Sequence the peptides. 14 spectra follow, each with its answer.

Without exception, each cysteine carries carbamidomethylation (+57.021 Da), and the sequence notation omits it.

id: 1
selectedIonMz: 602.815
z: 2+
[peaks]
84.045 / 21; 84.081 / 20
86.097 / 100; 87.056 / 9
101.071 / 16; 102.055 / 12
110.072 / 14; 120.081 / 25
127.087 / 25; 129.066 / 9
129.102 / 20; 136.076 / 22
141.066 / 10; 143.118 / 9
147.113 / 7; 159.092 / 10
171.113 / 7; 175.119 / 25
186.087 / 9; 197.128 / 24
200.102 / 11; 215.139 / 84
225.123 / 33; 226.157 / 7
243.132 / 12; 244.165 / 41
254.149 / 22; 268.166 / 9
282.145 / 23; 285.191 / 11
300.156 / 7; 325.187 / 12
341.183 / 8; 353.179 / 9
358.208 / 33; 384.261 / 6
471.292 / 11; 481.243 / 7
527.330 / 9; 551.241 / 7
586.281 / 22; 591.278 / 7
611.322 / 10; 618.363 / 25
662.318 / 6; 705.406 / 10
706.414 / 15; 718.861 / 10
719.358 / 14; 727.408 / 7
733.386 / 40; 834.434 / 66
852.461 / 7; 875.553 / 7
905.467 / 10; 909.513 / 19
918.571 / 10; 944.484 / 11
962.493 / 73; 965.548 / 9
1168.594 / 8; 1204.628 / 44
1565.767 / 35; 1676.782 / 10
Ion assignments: 84.045 E-H2O immonium; 84.081 K-NH3 immonium; 86.097 L/I immonium; 87.056 N immonium; 101.071 internal GA-CO; 102.055 a1; 120.081 F immonium; 129.066 internal GA; 129.102 y1-H2O; 143.118 internal LG-CO; 147.113 y1; 171.113 internal LG; 215.139 a2; 225.123 b2-H2O; 226.157 y2-H2O; 243.132 b2; 244.165 y2; 282.145 b3-H2O; 300.156 b3; 325.187 internal INP; 341.183 y3-NH3; 353.179 b4-H2O; 358.208 y3; 471.292 y4; 618.363 y5; 733.386 y6; 834.434 y7; 905.467 y8; 944.484 y9-H2O; 962.493 y9
Proposed peptides:
1) ELGATDFINPK (confident, 99%)
Cleavages seen: 9 of 10

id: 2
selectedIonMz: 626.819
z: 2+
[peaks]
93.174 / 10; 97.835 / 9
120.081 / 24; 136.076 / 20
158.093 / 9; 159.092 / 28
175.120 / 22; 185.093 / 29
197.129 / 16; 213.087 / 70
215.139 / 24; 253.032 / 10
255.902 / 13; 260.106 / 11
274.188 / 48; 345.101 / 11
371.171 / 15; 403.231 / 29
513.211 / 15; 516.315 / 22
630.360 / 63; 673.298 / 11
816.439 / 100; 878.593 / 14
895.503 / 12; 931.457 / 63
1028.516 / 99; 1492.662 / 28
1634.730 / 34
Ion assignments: 158.093 y1-NH3; 159.092 W immonium; 175.120 y1; 185.093 internal PD-CO; 197.129 a2; 213.087 internal PD; 274.188 y2; 403.231 y3; 513.211 internal PDWN; 516.315 y4; 630.360 y5; 816.439 y6; 931.457 y7; 1028.516 y8
Proposed peptides:
1) [Gln->pyro-Glu]-QIPDWNIEVR (confident, 99%)
Cleavages seen: 8 of 9

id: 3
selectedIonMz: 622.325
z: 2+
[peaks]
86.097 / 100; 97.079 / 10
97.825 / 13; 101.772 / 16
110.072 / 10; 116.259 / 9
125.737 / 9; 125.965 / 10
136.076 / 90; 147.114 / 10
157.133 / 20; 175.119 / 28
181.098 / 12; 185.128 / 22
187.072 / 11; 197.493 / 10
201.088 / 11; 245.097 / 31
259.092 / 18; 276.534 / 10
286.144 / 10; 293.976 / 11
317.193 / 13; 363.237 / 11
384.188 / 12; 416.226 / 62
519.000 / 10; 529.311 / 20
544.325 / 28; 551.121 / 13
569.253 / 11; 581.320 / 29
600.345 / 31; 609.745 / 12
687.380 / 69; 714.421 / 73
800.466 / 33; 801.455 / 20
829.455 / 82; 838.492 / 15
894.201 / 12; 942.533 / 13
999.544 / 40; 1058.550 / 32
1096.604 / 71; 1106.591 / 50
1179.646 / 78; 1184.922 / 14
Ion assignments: 86.097 L/I immonium; 175.119 y1; 181.098 b2-CH4SO; 245.097 b2; 317.193 y3; 544.325 y5; 714.421 y7; 829.455 y8; 942.533 y9; 999.544 y10; 1096.604 y11
Proposed peptides:
1) M[Oxidation]PGLDGLQVAAR (confident, 99%)
Cleavages seen: 8 of 11

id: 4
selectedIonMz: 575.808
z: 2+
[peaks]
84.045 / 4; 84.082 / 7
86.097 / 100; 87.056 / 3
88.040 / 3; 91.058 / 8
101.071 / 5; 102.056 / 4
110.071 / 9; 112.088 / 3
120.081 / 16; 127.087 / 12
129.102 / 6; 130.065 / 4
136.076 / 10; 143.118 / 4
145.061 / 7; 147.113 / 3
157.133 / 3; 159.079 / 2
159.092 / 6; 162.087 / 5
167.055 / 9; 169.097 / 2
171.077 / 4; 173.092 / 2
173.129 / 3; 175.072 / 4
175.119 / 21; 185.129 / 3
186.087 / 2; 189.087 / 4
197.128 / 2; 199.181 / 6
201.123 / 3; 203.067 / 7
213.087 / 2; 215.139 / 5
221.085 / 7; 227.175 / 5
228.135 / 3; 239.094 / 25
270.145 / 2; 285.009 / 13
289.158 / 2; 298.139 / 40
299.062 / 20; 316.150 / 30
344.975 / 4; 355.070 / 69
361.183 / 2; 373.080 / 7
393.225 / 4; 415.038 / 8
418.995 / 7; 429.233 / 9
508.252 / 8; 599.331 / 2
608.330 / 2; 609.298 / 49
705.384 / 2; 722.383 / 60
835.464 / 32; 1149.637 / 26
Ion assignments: 86.097 L/I immonium; 88.040 a1; 112.088 R-NH3 immonium; 120.081 F immonium; 173.129 internal SL-CO; 175.072 a2; 175.119 y1; 197.128 internal IT-H2O; 199.181 internal LL-CO; 201.123 internal SL; 203.067 b2; 215.139 internal IT; 227.175 internal LL; 298.139 b3-H2O; 316.150 b3; 361.183 y3; 429.233 b4; 508.252 y4; 609.298 y5; 722.383 y6; 835.464 y7
Proposed peptides:
1) DSLLITFADR (confident, 99%)
Cleavages seen: 7 of 9

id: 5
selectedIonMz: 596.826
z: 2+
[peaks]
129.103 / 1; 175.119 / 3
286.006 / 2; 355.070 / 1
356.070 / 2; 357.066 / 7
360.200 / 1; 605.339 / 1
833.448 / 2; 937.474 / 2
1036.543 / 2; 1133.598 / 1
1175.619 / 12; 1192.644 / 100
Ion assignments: 175.119 y1; 360.200 y3; 605.339 b5; 833.448 b7; 937.474 y8; 1036.543 y9; 1192.644 precursor
Proposed peptides:
1) RVSYVVENAR (probable, 90%)
Cleavages seen: 5 of 9

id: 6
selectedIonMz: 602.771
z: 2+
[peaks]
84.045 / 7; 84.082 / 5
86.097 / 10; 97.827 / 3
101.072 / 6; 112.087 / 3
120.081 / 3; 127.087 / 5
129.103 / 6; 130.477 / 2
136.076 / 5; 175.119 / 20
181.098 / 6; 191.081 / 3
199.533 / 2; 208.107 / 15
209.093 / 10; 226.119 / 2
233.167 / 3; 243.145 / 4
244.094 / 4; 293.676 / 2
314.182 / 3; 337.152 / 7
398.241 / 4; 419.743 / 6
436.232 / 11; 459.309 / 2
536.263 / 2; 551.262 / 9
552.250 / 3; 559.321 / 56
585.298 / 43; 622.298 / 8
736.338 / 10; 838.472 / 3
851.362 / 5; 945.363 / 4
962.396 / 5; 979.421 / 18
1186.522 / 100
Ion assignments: 84.045 Q-NH3 immonium; 101.072 a1; 112.087 R-NH3 immonium; 120.081 F immonium; 175.119 y1; 208.107 b2-H2O; 209.093 b2-NH3; 226.119 b2; 337.152 b3-NH3; 436.232 y3; 551.262 y4; 622.298 y5; 736.338 y6; 851.362 y7; 962.396 y8-NH3; 979.421 y8
Proposed peptides:
1) QPQDNADNFR (confident, 99%)
Cleavages seen: 7 of 9

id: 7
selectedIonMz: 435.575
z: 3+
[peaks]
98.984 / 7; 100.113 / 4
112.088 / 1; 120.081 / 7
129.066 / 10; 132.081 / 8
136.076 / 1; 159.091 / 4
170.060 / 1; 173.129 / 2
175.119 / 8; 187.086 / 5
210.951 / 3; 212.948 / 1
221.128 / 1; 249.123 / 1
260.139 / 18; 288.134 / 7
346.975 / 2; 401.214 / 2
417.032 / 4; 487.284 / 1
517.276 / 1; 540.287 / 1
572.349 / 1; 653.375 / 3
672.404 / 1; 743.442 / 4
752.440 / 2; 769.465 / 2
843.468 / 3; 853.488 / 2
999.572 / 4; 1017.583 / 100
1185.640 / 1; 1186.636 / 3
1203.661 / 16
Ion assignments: 112.088 R-NH3 immonium; 120.081 F immonium; 159.091 W immonium; 175.119 y1; 221.128 internal FT-CO; 249.123 internal FT; 260.139 a2; 288.134 b2; 401.214 y3; 540.287 y4-NH3; 653.375 y5-NH3; 752.440 y6-NH3; 769.465 y6; 853.488 y7-NH3; 999.572 y8-H2O; 1017.583 y8; 1186.636 y9-NH3; 1203.661 y9
Proposed peptides:
1) TWFTVLRPER (confident, 99%)
Cleavages seen: 5 of 9

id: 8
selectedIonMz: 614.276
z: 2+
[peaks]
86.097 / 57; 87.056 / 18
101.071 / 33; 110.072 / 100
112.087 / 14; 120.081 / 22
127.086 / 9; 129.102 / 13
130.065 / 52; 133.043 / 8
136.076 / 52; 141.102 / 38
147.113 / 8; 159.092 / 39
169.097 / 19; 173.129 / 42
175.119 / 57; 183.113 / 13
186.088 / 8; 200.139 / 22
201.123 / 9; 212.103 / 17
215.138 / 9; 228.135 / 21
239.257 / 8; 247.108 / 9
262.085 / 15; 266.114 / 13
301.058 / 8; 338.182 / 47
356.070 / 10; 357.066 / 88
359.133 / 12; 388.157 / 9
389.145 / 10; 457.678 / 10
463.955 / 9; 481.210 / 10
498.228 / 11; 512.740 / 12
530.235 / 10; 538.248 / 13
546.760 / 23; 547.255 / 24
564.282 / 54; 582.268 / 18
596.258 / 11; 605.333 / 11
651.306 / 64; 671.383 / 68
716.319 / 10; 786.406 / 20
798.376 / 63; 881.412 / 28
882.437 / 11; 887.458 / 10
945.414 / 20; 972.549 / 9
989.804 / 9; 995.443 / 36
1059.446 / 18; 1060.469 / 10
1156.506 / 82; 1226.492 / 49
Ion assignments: 87.056 N immonium; 112.087 R-NH3 immonium; 120.081 F immonium; 136.076 Y immonium; 141.102 a2; 169.097 b2; 175.119 y1; 266.114 b3-NH3; 338.182 y2; 498.228 y8-CH4SO++; 530.235 y8++; 547.255 y4-NH3; 564.282 y4; 651.306 y5; 798.376 y6; 881.412 y7-CH4SO; 945.414 y7; 1059.446 y8; 1156.506 y9
Proposed peptides:
1) APNM[Oxidation]FSPEYR (confident, 99%)
Cleavages seen: 8 of 9

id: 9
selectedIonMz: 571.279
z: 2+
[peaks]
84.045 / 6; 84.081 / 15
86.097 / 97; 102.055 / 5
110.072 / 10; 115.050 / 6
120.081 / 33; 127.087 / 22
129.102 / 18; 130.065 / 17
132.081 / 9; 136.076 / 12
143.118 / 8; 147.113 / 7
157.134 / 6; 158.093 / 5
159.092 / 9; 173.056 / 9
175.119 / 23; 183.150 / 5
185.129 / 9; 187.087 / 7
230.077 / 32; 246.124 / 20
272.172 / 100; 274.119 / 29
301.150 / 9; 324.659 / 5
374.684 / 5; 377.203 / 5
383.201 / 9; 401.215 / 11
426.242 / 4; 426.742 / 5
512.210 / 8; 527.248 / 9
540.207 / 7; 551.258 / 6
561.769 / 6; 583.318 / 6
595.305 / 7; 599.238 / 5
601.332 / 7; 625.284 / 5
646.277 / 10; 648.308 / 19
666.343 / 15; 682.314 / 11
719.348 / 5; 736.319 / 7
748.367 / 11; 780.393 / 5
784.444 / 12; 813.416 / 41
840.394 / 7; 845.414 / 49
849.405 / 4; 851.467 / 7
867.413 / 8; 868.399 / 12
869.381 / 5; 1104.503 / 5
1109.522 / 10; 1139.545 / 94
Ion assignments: 84.045 E-H2O immonium; 84.081 K-NH3 immonium; 102.055 E immonium; 120.081 F immonium; 129.102 y1-H2O; 147.113 y1; 173.056 b2; 230.077 b3; 377.203 y3; 595.305 y5; 666.343 y6; 813.416 y7
Proposed peptides:
1) DGGVFAAFTEK (confident, 99%)
Cleavages seen: 7 of 10

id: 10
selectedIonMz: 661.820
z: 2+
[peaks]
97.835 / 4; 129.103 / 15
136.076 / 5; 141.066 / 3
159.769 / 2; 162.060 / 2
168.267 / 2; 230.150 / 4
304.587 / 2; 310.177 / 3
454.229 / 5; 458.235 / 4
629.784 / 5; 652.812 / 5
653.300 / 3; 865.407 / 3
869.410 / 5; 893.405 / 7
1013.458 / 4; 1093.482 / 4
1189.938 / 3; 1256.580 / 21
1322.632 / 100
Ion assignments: 129.103 y1-H2O; 136.076 Y immonium; 310.177 y2; 454.229 y4; 458.235 b4; 652.812 precursor-H2O++; 653.300 precursor-NH3++; 865.407 y8; 869.410 b8; 1013.458 b10; 1322.632 precursor
Proposed peptides:
1) TRAEPQADGSYK (probable, 90%)
Cleavages seen: 3 of 11

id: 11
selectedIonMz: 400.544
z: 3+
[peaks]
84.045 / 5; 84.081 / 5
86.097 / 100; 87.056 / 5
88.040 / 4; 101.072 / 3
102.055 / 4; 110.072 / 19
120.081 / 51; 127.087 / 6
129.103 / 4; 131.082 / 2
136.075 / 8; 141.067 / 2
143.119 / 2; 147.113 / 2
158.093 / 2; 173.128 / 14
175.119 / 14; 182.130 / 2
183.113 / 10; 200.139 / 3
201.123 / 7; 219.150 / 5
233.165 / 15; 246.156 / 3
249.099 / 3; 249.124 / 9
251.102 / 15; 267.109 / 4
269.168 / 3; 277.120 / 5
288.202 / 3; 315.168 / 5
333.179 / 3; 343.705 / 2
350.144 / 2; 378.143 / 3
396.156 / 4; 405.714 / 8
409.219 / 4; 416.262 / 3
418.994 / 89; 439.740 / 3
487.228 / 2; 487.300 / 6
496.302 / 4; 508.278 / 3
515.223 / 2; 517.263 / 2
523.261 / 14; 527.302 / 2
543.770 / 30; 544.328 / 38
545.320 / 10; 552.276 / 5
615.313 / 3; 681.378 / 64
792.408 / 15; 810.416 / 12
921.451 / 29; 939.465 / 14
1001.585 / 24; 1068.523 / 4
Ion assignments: 84.045 E-H2O immonium; 86.097 L/I immonium; 101.072 Q immonium; 102.055 E immonium; 110.072 H immonium; 120.081 F immonium; 158.093 y1-NH3; 175.119 y1; 233.165 a2; 249.099 internal EH-H2O; 249.124 internal FE-CO; 267.109 internal EH; 277.120 internal FE; 288.202 y2; 405.714 y7++; 416.262 y3; 487.300 y4; 543.770 y9++; 681.378 y6; 792.408 y7-H2O; 810.416 y7; 921.451 y8-H2O; 939.465 y8; 1068.523 y9-H2O
Proposed peptides:
1) LFEEHGAQLR (confident, 99%)
Cleavages seen: 8 of 9

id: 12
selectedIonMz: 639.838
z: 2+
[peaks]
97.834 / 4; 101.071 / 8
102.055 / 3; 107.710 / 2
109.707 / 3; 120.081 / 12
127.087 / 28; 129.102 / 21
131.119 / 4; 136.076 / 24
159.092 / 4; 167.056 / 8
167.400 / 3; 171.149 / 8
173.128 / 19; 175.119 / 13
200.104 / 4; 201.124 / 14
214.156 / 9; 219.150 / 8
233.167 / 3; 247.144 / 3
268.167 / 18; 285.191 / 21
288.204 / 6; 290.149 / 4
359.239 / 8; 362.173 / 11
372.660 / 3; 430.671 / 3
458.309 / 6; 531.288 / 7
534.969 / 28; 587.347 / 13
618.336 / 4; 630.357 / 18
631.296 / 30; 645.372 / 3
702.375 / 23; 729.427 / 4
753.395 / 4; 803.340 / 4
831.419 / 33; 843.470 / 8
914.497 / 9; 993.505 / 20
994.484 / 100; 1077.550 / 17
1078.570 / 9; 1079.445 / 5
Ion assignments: 102.055 E immonium; 136.076 Y immonium; 173.128 a2; 175.119 y1; 201.124 b2; 288.204 y2; 531.288 y5; 630.357 y6; 729.427 y7
Proposed peptides:
1) TVYADVVGEGLR (confident, 99%)
Cleavages seen: 6 of 11

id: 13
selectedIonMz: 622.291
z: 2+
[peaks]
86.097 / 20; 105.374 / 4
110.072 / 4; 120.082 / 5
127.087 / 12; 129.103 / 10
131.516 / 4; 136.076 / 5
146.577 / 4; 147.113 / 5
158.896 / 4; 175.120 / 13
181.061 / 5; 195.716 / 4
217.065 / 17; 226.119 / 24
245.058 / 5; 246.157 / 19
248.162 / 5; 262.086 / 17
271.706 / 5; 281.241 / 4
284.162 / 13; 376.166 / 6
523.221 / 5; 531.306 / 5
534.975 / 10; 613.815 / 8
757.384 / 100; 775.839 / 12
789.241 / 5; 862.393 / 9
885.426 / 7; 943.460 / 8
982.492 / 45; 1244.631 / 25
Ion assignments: 86.097 L/I immonium; 175.120 y1; 226.119 internal PQ; 245.058 b2-NH3; 246.157 y2; 262.086 b2; 757.384 y7; 982.492 y9
Proposed peptides:
1) M[Oxidation]NPQPLADDAR (confident, 99%)
Cleavages seen: 4 of 10

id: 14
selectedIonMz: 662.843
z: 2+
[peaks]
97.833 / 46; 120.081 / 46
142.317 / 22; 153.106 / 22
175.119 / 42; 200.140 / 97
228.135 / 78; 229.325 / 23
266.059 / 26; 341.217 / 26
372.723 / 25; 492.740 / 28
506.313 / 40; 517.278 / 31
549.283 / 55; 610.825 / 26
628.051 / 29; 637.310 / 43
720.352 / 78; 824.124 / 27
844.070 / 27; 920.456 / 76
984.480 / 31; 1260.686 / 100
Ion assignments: 175.119 y1; 200.140 a2; 228.135 b2; 341.217 b3; 492.740 y8++; 517.278 y9-CH4SO++; 549.283 y9++; 637.310 y5; 720.352 y6-CH4SO; 984.480 y8
Proposed peptides:
1) NLLSLM[Oxidation]HHSTR (probable, 90%)
Cleavages seen: 4 of 10

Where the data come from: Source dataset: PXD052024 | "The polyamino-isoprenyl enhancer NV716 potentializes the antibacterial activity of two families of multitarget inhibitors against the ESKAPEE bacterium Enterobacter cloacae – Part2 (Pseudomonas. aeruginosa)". Species sampled: Pseudomonas aeruginosa BWHPSA046. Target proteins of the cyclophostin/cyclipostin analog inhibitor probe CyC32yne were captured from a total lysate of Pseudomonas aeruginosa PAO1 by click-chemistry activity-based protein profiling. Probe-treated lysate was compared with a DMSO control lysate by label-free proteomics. The protein sample was treated with trypsin for digestion. Acquired on Q Exactive Plus. Charge deconvolution was applied to those fragments whose charge was readable.